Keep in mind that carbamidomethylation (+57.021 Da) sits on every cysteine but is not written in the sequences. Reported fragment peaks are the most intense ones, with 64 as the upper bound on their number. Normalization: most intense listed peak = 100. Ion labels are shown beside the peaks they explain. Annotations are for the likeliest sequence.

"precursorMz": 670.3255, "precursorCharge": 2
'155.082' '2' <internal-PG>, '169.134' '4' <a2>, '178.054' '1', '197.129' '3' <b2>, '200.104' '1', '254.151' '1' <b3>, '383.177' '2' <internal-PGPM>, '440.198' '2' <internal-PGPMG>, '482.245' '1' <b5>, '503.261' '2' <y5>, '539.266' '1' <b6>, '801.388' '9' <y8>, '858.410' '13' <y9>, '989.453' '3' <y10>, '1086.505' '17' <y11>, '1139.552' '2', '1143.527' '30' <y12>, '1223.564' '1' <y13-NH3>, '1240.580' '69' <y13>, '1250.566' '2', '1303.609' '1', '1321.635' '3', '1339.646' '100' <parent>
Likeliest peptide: VPGPMGPNSGPSSR, very high
Mods: none
Calculated monoisotopic mass: 1338.6350 Da
Precursor mass error: +1.1 ppm
Cleavages seen: 7 of 13
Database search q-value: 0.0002
Protein match: Decreased expression in renal and prostate cancer protein (DERPC, P0CG12)
Protein positions: 309-322
Species: Homo sapiens

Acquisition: The sample under study is from Homo sapiens. Enzyme: trypsin. MS/MS acquired on Orbitrap Exploris 480. These are deconvoluted peaks, so an ion of higher charge, the precursor included, can appear at its 1+ m/z.